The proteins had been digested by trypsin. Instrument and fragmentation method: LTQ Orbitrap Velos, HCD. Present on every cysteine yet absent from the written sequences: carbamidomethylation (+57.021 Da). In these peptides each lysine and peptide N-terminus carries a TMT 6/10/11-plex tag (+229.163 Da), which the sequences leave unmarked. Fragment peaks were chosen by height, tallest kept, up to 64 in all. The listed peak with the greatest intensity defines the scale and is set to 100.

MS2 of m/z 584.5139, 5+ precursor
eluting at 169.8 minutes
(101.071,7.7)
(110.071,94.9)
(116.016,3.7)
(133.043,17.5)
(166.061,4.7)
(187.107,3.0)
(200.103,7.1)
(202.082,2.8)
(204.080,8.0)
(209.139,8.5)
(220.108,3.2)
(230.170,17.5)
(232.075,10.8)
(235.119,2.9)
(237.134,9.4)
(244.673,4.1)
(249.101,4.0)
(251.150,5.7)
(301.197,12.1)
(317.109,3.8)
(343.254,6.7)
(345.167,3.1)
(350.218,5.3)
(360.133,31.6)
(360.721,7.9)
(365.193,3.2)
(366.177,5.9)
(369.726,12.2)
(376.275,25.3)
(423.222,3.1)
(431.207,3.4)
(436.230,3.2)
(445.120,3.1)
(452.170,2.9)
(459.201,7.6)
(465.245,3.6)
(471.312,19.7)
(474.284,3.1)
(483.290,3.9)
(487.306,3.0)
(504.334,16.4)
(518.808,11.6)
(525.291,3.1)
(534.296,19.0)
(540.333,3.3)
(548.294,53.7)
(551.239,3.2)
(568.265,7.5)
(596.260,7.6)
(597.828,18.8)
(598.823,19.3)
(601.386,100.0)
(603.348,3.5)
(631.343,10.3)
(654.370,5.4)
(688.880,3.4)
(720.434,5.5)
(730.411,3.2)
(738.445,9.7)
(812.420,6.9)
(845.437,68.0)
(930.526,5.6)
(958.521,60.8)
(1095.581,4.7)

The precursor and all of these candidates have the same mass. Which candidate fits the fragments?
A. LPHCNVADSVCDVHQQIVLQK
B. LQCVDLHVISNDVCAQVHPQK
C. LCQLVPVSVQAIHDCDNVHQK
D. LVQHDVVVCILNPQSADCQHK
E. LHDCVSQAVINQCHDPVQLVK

B, namely LQCVDLHVISNDVCAQVHPQK. Matching the b and y ions to the spectrum gives 3 for A, 20 for B, 4 for C, 2 for D and 2 for E.

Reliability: almost certain, 99%
Assignments: 601.386 is y3+, 110.071 is H immonium, 845.437 is b5+, 958.521 is b6+, 548.294 is b7++, 360.133 is internal CAQ, 376.275 is y1+, 471.312 is b2+, 598.823 is y8++, 597.828 is b8++, 133.043 is C(cam) immonium, 230.170 is tag ion, 504.334 is y2+, 369.726 is y4++, 301.197 is y3++, 518.808 is y7++, 232.075 is internal CA, 631.343 is b3+, 738.445 is y4+, 237.134 is internal HV, 209.139 is internal HV-CO, 204.080 is internal CA-CO, 101.071 is Q immonium, 459.201 is internal VCAQ, 200.103 is internal AQ, 812.420 is b12++, 343.254 is b1+, 366.177 is internal DLH, 251.150 is internal LH, 930.526 is a6+, 720.434 is y4-H2O+, 654.370 is b9++, 350.218 is internal LHV, 1095.581 is b7+, 483.290 is y6++, 317.109 is internal SND, 465.245 is internal VDLH, 603.348 is a3+, 688.880 is b10-H2O++, 365.193 is internal QVH, 730.411 is b4+, 436.230 is internal AQVH, 487.306 is y2-NH3+, 235.119 is internal HP, 202.082 is internal SN